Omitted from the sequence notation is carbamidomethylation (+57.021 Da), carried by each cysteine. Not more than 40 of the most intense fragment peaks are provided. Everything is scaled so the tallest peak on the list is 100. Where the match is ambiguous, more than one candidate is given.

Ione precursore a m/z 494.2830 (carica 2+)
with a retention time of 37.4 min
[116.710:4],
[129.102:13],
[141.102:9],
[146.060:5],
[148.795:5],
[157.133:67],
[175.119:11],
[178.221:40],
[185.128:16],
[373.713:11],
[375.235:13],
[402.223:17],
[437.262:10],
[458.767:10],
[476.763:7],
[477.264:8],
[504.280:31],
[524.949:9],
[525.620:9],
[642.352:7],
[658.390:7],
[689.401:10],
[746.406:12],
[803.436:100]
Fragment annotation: 157.133: a2, 175.119: y1, 185.128: b2, 373.713: y5^2, 375.235: y3, 402.223: y6^2, 458.767: y7^2, 504.280: y4, 803.436: y6
Assignment: ALGK(gg)ESLR
Assignment confidence: 0.99
Modified residues: a diglycine remnant of ubiquitin on K4 | Formula: C41H74N14O14 | Theoretical neutral mass: 986.5509 Da | Error: +0.6 ppm | Share of listed intensity explained: 64% | Bonds covered: 6 of 7 | Protein: Galactokinase (GALK1, P51570) | Order taken from the database: S6-L7

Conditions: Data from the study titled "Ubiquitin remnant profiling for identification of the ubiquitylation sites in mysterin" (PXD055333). The sample material stems from Homo sapiens. Sample details: strain: HEK293T; material: cells; genotype: mysterin RING finger and RZ finger mutant (H4014N/H4509A) overexpression; extract: K-ε-GG ubiquitin remnant peptide enrichment. The protease here was trypsin. Run on Orbitrap Fusion Lumos, fragmented with HCD.